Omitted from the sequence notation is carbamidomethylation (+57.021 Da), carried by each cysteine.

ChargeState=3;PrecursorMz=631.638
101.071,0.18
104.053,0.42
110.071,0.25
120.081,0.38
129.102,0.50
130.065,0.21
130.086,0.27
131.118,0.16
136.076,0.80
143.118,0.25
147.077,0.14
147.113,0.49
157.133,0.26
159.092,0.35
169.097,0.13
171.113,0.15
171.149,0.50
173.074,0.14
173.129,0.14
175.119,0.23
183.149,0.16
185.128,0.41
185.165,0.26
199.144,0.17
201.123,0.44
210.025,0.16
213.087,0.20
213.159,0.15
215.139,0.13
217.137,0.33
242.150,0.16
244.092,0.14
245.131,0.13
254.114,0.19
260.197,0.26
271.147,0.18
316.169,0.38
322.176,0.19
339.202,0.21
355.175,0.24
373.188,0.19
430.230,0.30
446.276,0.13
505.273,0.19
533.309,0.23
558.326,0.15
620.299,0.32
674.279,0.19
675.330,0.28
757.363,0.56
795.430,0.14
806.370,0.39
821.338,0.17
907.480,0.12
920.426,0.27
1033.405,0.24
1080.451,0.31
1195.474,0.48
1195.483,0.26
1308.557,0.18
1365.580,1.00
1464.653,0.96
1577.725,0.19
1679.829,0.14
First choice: LAMIVGIDCYHDTTAGR, 99%
Calculated monoisotopic mass: 1891.8921 Da; Share of listed intensity explained: 46%; Protein: Piwi-like protein 1 (Piwil1, Q9JMB7); Precursor neutral mass: 1891.892 Da; Residues the ladder does not order: L1-A2, T13-G16
Peak labels: y1 (175.119), y5 (505.273), y6 (620.299), y7 (757.363), y8 (920.426), y9 (1080.451), y10 (1195.483), y11 (1308.557), y12 (1365.580), y13 (1464.653), y14 (1577.725), b2 (185.128), b3 (316.169), a2 (157.133), int GI-CO (143.118), int GI (171.113), int IV-CO (185.165), int IV (213.159), int MI-CO (217.137), int MI (245.131), immonium M (104.053), immonium H (110.071), immonium Y (136.076)

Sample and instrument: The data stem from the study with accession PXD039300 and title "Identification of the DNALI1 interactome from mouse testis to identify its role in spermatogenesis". Organism(s): Mus musculus. Recorded for this sample: material: testis; genotype: wild type; treatment: anti-DNALI1 immunoprecipitation; extract: anti-DNALI1 immunoprecipitate; method: Orbitrap Fusion HCD DDA. Digestion: trypsin. Fragment m/z values are singly charged equivalents where a charge could be assigned, and as recorded otherwise.